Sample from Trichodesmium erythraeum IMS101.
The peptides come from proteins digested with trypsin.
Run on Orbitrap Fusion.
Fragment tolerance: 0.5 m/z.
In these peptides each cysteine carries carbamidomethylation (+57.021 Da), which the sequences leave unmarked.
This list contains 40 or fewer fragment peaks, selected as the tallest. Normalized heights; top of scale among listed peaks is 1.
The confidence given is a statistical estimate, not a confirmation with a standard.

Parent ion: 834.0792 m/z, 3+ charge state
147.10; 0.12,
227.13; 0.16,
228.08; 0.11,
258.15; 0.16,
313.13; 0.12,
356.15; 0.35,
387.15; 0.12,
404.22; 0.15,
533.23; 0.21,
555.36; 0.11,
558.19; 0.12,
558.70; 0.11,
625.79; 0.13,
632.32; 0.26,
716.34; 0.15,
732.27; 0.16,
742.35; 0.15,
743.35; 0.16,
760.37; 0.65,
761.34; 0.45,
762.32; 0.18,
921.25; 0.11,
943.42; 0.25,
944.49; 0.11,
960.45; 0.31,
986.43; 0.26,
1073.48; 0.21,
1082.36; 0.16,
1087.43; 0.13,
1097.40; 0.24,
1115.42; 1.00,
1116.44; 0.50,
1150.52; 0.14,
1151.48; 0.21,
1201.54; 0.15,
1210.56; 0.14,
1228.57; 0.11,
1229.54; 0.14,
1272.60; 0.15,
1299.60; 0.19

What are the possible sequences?
  RLEEMTPEELAQLQAEVEQEK	0.99

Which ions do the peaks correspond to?
b9 1115.42, b6 760.37, b9 iso1 1116.44, y6 761.34, y8 960.45, y5 632.32, b8 986.43, y8-NH3 943.42, b9-H2O 1097.40, y4 533.23, y9 1073.48, b11 1299.60, y6 iso1 762.32, y2-H2O 258.15, b6-NH3 or y6-H2O 743.35, y3 404.22, y11 1272.60, y10 1201.54, b6-H2O 742.35, b10-H2O 1210.56, b9 2+ 558.19, y3-NH3 387.15, y1 147.10, y16 2+ 921.25, b10 1228.57, y8-NH3 iso1 944.49

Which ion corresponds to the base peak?
The ion b9 accounts for m/z 1115.42: the first 9 residues (RLEEMTPEE), charge 1+.

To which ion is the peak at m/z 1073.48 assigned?
The ion at m/z 1073.48 is y9, corresponding to the last 9 residues (LQAEVEQEK), charge 1+.

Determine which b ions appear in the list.
b6, b8, b9, b10 and b11.

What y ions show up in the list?
y1, y3, y4, y5, y6, y8, y9, y10, y11 and y16.